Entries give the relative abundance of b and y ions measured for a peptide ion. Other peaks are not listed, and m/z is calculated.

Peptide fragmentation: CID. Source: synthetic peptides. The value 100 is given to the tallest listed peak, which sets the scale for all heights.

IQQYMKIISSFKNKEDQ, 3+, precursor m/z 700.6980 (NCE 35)
- 242.150 (7) [b2]
- 260.124 (2) [y4(2+)]
- 262.103 (1) [y2]
- 370.208 (3) [b3]
- 381.193 (1) [y6(2+)]
- 391.146 (1) [y3]
- 453.249 (2) [b7(2+)]
- 454.727 (3) [y7(2+)]
- 498.243 (8) [y8(2+)]
- 519.241 (2) [y4]
- 533.272 (3) [b4]
- 541.759 (4) [y9(2+)]
- 553.307 (3) [b9(2+)]
- 598.301 (5) [y10(2+)]
- 633.284 (9) [y5]
- 654.843 (5) [y11(2+)]
- 664.312 (6) [b5]
- 670.358 (5) [b11(2+)]
- 718.891 (5) [y12(2+)]
- 761.379 (6) [y6]
- 784.411 (11) [y13(2+)]
- 791.427 (3) [b13(2+)]
- 792.407 (3) [b6]
- 855.474 (7) [b14(2+)]
- 865.943 (35) [y14(2+)]
- 905.491 (7) [b7]
- 908.447 (4) [y7]
- 919.995 (9) [b15(2+)]
- 929.972 (100) [y15(2+)]
- 977.509 (40) [b16(2+)]
- 994.001 (6) [y16(2+)]
- 995.479 (6) [y8]
- 1018.575 (2) [b8]
- 1082.511 (8) [y9]
- 1105.607 (1) [b9]
- 1195.595 (2) [y10]

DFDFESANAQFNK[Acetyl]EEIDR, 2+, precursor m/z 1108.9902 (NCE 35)
- 378.130 (5) [b3]
- 403.230 (12) [y3]
- 525.198 (1) [b4]
- 532.273 (21) [y4]
- 610.799 (1) [y9(2+)]
- 646.318 (2) [y10(2+)]
- 654.241 (13) [b5]
- 661.315 (21) [y5]
- 703.339 (2) [y11(2+)]
- 741.273 (9) [b6]
- 778.836 (3) [b13(2+)]
- 782.374 (2) [y13(2+)]
- 812.310 (13) [b7]
- 831.421 (22) [y6]
- 843.358 (3) [b14(2+)]
- 846.895 (8) [y14(2+)]
- 907.879 (6) [b15(2+)]
- 920.429 (12) [y15(2+)]
- 926.353 (15) [b8]
- 945.464 (59) [y7]
- 964.421 (4) [b16(2+)]
- 977.943 (9) [y16(2+)]
- 997.390 (40) [b9]
- 1021.934 (5) [b17(2+)]
- 1051.477 (2) [y17(2+)]
- 1092.532 (100) [y8]
- 1125.448 (4) [b10]
- 1220.591 (58) [y9]
- 1272.517 (20) [b11]
- 1291.628 (37) [y10]
- 1386.560 (5) [b12]
- 1405.671 (39) [y11]
- 1476.708 (19) [y12]
- 1556.665 (16) [b13]
- 1563.740 (36) [y13]
- 1685.708 (10) [b14]
- 1692.782 (5) [y14]
- 1814.750 (5) [b15]
- 1927.834 (7) [b16]

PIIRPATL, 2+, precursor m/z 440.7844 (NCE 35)
- 132.102 (3) [y1]
- 211.144 (25) [b2]
- 233.150 (4) [y2]
- 324.228 (5) [b3]
- 375.237 (28) [b7(2+)]
- 401.239 (10) [y4]
- 480.329 (16) [b4]
- 557.341 (13) [y5]
- 648.419 (7) [b6]
- 670.425 (100) [y6]
- 749.467 (12) [b7]
- 783.509 (10) [y7]

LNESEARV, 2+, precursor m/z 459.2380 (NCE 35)
- 228.134 (50) [b2]
- 274.187 (11) [y2]
- 345.224 (33) [y3]
- 357.177 (31) [b3]
- 400.698 (44) [b7(2+)]
- 402.696 (11) [y7(2+)]
- 444.209 (8) [b4]
- 474.267 (34) [y4]
- 561.299 (64) [y5]
- 573.251 (7) [b5]
- 644.289 (2) [b6]
- 690.342 (100) [y6]
- 800.390 (7) [b7]
- 804.385 (14) [y7]

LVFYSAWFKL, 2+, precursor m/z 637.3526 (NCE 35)
- 213.160 (16) [b2]
- 260.197 (11) [y2]
- 360.228 (11) [b3]
- 407.265 (10) [y3]
- 523.292 (10) [b4]
- 531.276 (30) [y8(2+)]
- 571.805 (53) [b9(2+)]
- 580.811 (2) [y9(2+)]
- 593.345 (13) [y4]
- 610.324 (8) [b5]
- 664.382 (11) [y5]
- 681.361 (22) [b6]
- 751.414 (24) [y6]
- 867.440 (18) [b7]
- 914.477 (27) [y7]
- 1014.508 (59) [b8]
- 1061.546 (100) [y8]
- 1142.603 (16) [b9]
- 1160.614 (2) [y9]